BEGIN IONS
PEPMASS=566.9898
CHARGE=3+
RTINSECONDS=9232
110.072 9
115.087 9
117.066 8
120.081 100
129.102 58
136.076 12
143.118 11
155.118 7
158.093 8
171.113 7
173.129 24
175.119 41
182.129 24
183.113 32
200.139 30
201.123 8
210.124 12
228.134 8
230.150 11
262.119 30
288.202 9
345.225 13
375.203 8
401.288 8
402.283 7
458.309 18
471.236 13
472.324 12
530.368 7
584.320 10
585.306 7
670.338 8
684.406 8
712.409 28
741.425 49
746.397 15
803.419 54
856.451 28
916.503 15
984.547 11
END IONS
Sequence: QVFNLLKDGPEIGLR
Match confidence: 0.99
Lower-ranked matches: -
Elemental formula: C77H127N21O22
Precursor mass error: +0.7 ppm
Intensity explained: 54%
Protein's organism: Homo sapiens
Order taken from the database: Q1-V2, N4-L6, P10-E11
Fragment annotation: {"F immonium": 120.081, "int(IG-CO)": 143.118, "y1-NH3": 158.093, "int(IG)": 171.113, "y1": 175.119, "a2": 200.139, "b2-H2O": 210.124, "b2": 228.134, "int(FN)": 262.119, "y2": 288.202, "y3": 345.225, "b3": 375.203, "y4": 458.309, "b4-H2O": 471.236, "b5-H2O": 584.320, "b5-NH3": 585.306, "y6": 684.406, "y7": 741.425, "y8": 856.451, "y9": 984.547}

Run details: Sample: Homo sapiens. Recorded for this sample: strain: HUVEC (primary human umbilical vein endothelial cells); material: endothelial cells; extract: cytoplasmic protein fraction; treatment: untreated control; method: Q Exactive, data-dependent acquisition, label-free. The enzyme used for digestion was trypsin. Fragmentation technique: HCD.